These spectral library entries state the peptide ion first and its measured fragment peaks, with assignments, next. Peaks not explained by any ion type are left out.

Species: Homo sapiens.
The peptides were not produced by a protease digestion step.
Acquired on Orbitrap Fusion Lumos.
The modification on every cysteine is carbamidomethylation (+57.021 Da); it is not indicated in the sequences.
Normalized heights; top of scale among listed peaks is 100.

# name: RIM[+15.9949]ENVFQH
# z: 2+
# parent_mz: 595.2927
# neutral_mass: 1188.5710
101.071 [1.56] <immonium Q>
110.071 [5.30] <immonium H>
120.080 [2.45] <immonium F>
156.076 [21.69] <y1>
266.124 [1.92] <y2-H2O>
267.108 [5.20] <y2-NH3>
431.200 [2.03] <y3>
586.285 [2.09] <p-H2O++>
660.308 [2.05] <b5>
695.383 [2.02] <b6-CH4SO>
731.387 [2.31] <a6>
759.381 [12.26] <b6>
842.449 [3.66] <b7-CH4SO>
878.449 [3.02] <a7>
906.449 [16.35] <b7>
970.509 [10.10] <b8-CH4SO>
1006.508 [3.37] <a8>
1034.507 [32.47] <b8>
1189.575 [100.00] <p>
Estimated probability: 95%

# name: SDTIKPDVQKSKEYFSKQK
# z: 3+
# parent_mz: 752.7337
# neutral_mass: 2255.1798
129.102 [3.45] <y1-H2O>
286.102 [1.14] <b3-H2O>
304.113 [2.25] <b3>
929.472 [1.34] <y7>
1144.594 [1.86] <y9>
1499.818 [1.41] <y12>
1693.886 [1.28] <y14-H2O>
1711.894 [16.64] <y14>
1839.992 [7.28] <y15>
1953.065 [1.42] <y16>
1982.015 [3.98] <b17>
2037.102 [1.58] <y17-NH3>
2054.130 [3.40] <y17>
2110.074 [2.69] <b18>
2256.180 [100.00] <p>
Estimated probability: 99%

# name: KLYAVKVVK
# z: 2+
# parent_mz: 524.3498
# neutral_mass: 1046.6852
129.102 [21.59] <y1-H2O>
130.086 [1.11] <y1-NH3>
147.113 [3.57] <y1>
242.186 [2.49] <b2>
246.180 [2.15] <y2>
345.249 [1.16] <y3>
405.249 [1.01] <b3>
451.295 [2.40] <b8++>
473.343 [1.36] <y4>
515.344 [3.41] <p-H2O++>
572.412 [1.81] <y5>
575.354 [1.63] <b5>
643.449 [5.11] <y6>
703.449 [2.21] <b6>
784.506 [1.97] <b7-H2O>
802.516 [5.03] <b7>
806.512 [29.79] <y7>
873.587 [1.60] <a8>
901.585 [6.51] <b8>
919.596 [19.60] <y8>
1047.688 [100.00] <p>
Estimated probability: 99%

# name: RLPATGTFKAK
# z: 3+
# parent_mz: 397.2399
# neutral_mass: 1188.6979
120.081 [16.30] <immonium F>
129.102 [100.00] <y1-H2O>
130.086 [14.37] <y1-NH3>
147.112 [14.16] <y1>
175.119 [4.12] <b3-H2O++>
201.123 [3.99] <y2-NH3>
218.149 [11.80] <y2>
242.197 [8.42] <a2>
261.162 [8.06] <b5-H2O++>
270.192 [66.85] <b2>
276.169 [8.25] <int(FK)>
326.193 [7.94] <y6++>
346.242 [7.18] <y3>
367.243 [18.73] <b3>
410.286 [21.07] <a4>
438.281 [68.16] <b4>
493.312 [13.16] <y4>
521.319 [8.07] <b5-H2O>
539.329 [7.32] <b5>
594.360 [6.61] <y5>
596.351 [10.19] <b6>
651.378 [20.84] <y6>
679.383 [7.10] <b7-H2O>
752.429 [14.97] <y7>
Estimated probability: 99%